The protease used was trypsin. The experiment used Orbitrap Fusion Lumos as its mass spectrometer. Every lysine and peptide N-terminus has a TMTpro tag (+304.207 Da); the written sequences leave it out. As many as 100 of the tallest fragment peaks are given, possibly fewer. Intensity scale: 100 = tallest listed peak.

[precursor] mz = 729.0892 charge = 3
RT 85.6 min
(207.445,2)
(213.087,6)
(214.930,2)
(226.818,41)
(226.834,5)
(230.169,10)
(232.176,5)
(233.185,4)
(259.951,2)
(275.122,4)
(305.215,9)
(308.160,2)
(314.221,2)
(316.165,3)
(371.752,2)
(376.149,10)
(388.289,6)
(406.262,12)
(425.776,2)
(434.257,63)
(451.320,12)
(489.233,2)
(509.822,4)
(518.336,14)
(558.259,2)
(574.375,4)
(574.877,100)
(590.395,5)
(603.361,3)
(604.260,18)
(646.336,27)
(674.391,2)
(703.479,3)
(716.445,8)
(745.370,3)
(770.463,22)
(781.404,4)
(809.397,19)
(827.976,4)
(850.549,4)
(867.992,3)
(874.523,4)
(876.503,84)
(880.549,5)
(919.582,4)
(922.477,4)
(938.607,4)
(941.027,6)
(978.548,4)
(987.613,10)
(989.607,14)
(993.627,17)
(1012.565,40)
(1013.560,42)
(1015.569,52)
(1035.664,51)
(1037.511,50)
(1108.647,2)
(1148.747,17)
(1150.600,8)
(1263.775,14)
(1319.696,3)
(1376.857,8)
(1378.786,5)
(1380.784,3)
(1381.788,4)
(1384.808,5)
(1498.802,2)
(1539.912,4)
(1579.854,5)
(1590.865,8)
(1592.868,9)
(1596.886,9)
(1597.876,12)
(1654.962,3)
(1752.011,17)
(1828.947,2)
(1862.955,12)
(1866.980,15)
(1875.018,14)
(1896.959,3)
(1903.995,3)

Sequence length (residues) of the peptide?
Peptide length = 13 residues.

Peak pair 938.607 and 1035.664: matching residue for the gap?
Between the peaks lies a gap of 97.057, matching proline (P), for which the residue mass is 97.053.

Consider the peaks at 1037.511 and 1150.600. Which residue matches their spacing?
For a gap of 113.089, the match is leucine or isoleucine (L/I), with residue mass 113.084.

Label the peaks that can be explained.
y1 +K (451.320), y5 (938.607), y6 +P (1035.664), y6^2+ (518.336), y7 +I (1148.747), y7^2+ (574.877), y8 +D (1263.775), y9 +L (1376.857), y10 +Y (1539.912), y10^2+ (770.463), y11 +D (1654.962), y11^2+ (827.976), y12 +P (1752.011), y12^2+ (876.503), b1 +E (434.257), b3 +PD (646.336), b4 +Y (809.397), b5 +L (922.477), b6 +D (1037.511), b7 +I (1150.600), y2-NH3 (590.395), y3-NH3 (703.479), y4-NH3 (850.549), y4-NH3^2+ (425.776), y6-NH3^2+ (509.822), y12-NH3^2+ (867.992), a1 (406.262), a4 (781.404), internal-PD (213.087), internal-PAF (316.165), internal-PDY (376.149), internal-PDYL (489.233), internal-PDYLD (604.260), whole tag (305.215)

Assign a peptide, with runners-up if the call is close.
* EPDYLDIPAFLRK, 99%

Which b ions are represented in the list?
b1, b3, b4, b5, b6 and b7.

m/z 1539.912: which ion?
Ion: y10. m/z: 1539.912. Corresponds to the last 10 residues (YLDIPAFLRK), charge 1+.

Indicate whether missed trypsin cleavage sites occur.
No cut occurred after R12, so the count is 1.